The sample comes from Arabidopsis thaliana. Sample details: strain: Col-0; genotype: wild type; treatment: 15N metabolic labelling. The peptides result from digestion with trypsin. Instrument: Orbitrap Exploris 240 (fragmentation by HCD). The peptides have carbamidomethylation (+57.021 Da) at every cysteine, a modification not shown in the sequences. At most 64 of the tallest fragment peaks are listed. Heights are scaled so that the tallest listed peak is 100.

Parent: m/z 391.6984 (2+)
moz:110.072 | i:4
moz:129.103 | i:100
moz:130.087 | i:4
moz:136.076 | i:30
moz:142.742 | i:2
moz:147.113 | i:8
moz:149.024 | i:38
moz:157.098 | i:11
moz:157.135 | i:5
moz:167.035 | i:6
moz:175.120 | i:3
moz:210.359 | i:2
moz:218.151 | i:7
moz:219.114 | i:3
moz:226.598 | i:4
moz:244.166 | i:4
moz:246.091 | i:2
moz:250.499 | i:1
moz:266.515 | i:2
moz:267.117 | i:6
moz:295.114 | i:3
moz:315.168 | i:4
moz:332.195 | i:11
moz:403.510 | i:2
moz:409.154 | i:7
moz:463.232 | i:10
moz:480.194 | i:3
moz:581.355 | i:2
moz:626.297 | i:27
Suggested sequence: GVYMNAK
Reliability: 99%
Error: +3.8 ppm | Backbone bonds with an ion: 5 of 6 | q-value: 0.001
Fragment assignments: 129.103 a(2) | 130.087 y(1)-NH3 | 136.076 immonium Y | 147.113 y(1) | 157.098 b(2) | 218.151 y(2) | 246.091 MN internal | 267.117 YM-CO internal | 295.114 YM internal | 315.168 y(3)-NH3 | 332.195 y(3) | 409.154 YMN internal | 463.232 y(4) | 480.194 YMNA internal | 626.297 y(5)